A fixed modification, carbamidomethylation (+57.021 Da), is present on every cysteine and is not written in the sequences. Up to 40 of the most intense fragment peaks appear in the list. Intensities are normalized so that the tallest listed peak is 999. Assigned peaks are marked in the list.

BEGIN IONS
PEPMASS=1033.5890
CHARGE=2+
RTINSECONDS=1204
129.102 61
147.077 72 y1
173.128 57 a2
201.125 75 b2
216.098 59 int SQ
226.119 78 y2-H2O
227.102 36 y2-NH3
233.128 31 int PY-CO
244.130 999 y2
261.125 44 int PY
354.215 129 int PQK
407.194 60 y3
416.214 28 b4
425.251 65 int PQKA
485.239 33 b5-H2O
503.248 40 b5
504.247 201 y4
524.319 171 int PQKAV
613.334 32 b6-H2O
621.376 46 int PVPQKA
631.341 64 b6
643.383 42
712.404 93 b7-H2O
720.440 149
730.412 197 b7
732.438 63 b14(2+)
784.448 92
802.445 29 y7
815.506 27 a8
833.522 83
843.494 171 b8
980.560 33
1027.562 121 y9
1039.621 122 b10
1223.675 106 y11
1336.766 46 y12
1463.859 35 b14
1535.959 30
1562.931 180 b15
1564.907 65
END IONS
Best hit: SLSQSKVLPVPQKAVPYPQ
Match confidence: 0.99
Modifications: none; Formula: C95H156N24O27; Calculated monoisotopic mass: 2065.1572 Da; Species: Bos taurus; Measured neutral mass: 2065.163 Da

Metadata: Source organism: Homo sapiens. Sample conditions: material: sperm; extract: acid-extracted protamines, gel bands of protamine 1 and 2. Protease used: chymotrypsin. Instrument used: Orbitrap Fusion Lumos.